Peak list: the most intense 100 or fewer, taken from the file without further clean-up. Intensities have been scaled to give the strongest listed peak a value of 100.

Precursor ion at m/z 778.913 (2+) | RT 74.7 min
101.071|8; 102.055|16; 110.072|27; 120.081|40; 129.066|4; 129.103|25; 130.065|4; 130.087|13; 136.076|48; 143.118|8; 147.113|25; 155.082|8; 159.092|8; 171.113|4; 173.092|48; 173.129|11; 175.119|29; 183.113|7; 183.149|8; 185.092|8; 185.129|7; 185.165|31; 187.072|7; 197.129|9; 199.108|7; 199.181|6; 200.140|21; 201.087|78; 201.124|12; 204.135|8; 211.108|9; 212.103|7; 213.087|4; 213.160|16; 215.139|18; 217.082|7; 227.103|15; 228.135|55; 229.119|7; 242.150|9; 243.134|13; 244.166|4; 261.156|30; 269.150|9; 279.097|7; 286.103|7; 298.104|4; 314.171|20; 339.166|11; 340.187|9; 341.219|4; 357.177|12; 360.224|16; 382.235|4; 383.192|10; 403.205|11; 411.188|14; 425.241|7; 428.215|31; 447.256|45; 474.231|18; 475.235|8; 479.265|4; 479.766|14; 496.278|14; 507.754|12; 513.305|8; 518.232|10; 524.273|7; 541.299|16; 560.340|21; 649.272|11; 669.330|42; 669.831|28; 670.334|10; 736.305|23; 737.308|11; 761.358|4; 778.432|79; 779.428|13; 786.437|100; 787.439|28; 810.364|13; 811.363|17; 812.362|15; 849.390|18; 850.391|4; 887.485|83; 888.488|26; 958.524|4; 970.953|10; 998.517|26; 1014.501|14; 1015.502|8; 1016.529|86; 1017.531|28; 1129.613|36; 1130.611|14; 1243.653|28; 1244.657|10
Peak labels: y1 (147.11), y2 (204.14), y3 (261.16), y4 (360.22), y5 (447.26), y6 (560.34), y8 (786.44), y9 (887.49), y10 (1016.53), y11 (1129.61), y12 (1243.65), b2 (201.09), b3 (314.17), b4 (428.22), b5 (541.30), y1-H2O (129.10), y1-NH3 (130.09), y10-H2O (998.52), b4-NH3 (411.19), b5-NH3 (524.27), a2 (173.09), a5 (513.31), int(TP-CO) (171.11), int(IS-CO) (173.13), int(IS-H2O) (183.11), int(TP) (199.11), int(LN-CO) (200.14), int(IS) (201.12), int(EL-CO) (215.14), int(PE) (227.10), int(LN) (228.14), int(EL) (243.13), int(ELN-H2O) (339.17), int(PEI) (340.19), int(LNL) (341.22), int(ELN) (357.18), immonium E (102.06), y8 iso1 (787.44), y9 iso1 (888.49), y10 iso1 (1017.53), y11 iso1 (1130.61), y12 iso1 (1244.66)
Assignment: AELNLETPEISVGGK
Estimated confidence: very high
Next best: n/a
Calculated monoisotopic mass: 1555.8094 Da | Share of listed intensity explained: 58% | Precursor neutral mass: 1555.811 Da

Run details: The sample was sourced from Homo sapiens. Recorded for this sample: material: saliva; clinical group: healthy; fraction: 3. Acquired with HCD fragmentation.